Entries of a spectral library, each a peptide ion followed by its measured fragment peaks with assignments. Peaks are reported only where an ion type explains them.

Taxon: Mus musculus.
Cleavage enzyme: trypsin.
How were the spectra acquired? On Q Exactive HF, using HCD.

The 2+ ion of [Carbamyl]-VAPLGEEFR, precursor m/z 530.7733
mz:120.081; y:100.0; assignment:immonium F
mz:637.292; y:75.2; assignment:y5
mz:175.118; y:63.2; assignment:y1
mz:143.081; y:59.5; assignment:b1
mz:183.148; y:57.4; assignment:internal PL-CO
mz:847.427; y:53.0; assignment:y7
mz:750.372; y:44.2; assignment:y6
mz:141.101; y:20.4; assignment:internal AP-CO
mz:158.092; y:19.7; assignment:y1-NH3
mz:322.185; y:19.0; assignment:y2
mz:424.218; y:15.1; assignment:y7^2+
mz:171.112; y:13.8; assignment:internal LG
mz:211.143; y:8.2; assignment:internal PL
mz:169.097; y:8.1; assignment:internal AP
mz:918.461; y:7.8; assignment:y8
Est. probability: 0.90

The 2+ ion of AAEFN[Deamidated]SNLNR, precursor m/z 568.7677
mz:718.345; y:100.0; assignment:y6
mz:143.081; y:78.4; assignment:b2
mz:120.081; y:77.6; assignment:immonium F
mz:603.319; y:74.6; assignment:y5
mz:865.413; y:64.6; assignment:y7
mz:175.119; y:64.1; assignment:y1
mz:272.125; y:27.1; assignment:b3
mz:994.453; y:18.4; assignment:y8
mz:289.161; y:17.1; assignment:y2
mz:516.287; y:17.0; assignment:y4
Est. probability: 0.99

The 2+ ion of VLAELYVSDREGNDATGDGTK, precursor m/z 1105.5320
mz:305.182; y:100.0; assignment:y3
mz:1561.743; y:57.9; assignment:b14
mz:185.164; y:51.8; assignment:a2
mz:147.113; y:49.1; assignment:y1
mz:213.159; y:48.9; assignment:b2
mz:1422.613; y:47.5; assignment:y14
mz:477.230; y:46.4; assignment:y5
mz:129.102; y:46.2; assignment:y1-H2O
mz:413.238; y:45.8; assignment:b4
mz:314.171; y:43.4; assignment:internal LAE
mz:1905.891; y:40.5; assignment:b18
mz:649.315; y:38.7; assignment:y7
mz:578.277; y:36.0; assignment:y6
mz:284.196; y:34.0; assignment:b3
mz:1097.011; y:32.8; assignment:prec-NH3^2+
mz:130.086; y:20.3; assignment:y1-NH3
mz:1096.518; y:20.3; assignment:prec-H2O^2+
mz:1220.556; y:19.2; assignment:y12
mz:1684.719; y:17.5; assignment:y16
mz:1521.684; y:17.4; assignment:y15
mz:136.076; y:16.3; assignment:immonium Y
mz:243.134; y:14.9; assignment:internal EL
mz:201.086; y:14.8; assignment:internal AE
mz:689.390; y:14.6; assignment:b6
mz:526.318; y:13.2; assignment:b5
mz:935.411; y:12.7; assignment:y10
Est. probability: 0.99

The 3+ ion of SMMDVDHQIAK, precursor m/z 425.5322
mz:191.085; y:100.0; assignment:a2
mz:129.102; y:86.5; assignment:y1-H2O
mz:147.113; y:79.1; assignment:y1
mz:130.086; y:58.2; assignment:y1-NH3
mz:200.139; y:37.0; assignment:y2-H2O
mz:219.079; y:36.4; assignment:b2
mz:218.150; y:28.9; assignment:y2
mz:711.376; y:25.5; assignment:y6
mz:596.351; y:24.4; assignment:y5
mz:381.152; y:22.9; assignment:internal DHQ
mz:925.474; y:22.9; assignment:y8
Est. probability: 0.99

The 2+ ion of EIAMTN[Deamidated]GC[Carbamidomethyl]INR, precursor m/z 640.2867
mz:215.138; y:100.0; assignment:a2
mz:835.369; y:59.7; assignment:y7
mz:175.118; y:56.5; assignment:y1
mz:619.295; y:50.5; assignment:y5
mz:734.325; y:45.0; assignment:y6
mz:1037.448; y:32.8; assignment:y9
mz:243.134; y:27.3; assignment:b2
mz:966.414; y:20.0; assignment:y8
mz:314.170; y:19.9; assignment:b3
mz:296.159; y:18.0; assignment:b3-H2O
mz:289.161; y:12.9; assignment:y2
mz:158.092; y:12.8; assignment:y1-NH3
mz:562.277; y:11.1; assignment:y4
mz:225.123; y:10.3; assignment:b2-H2O
Est. probability: 0.99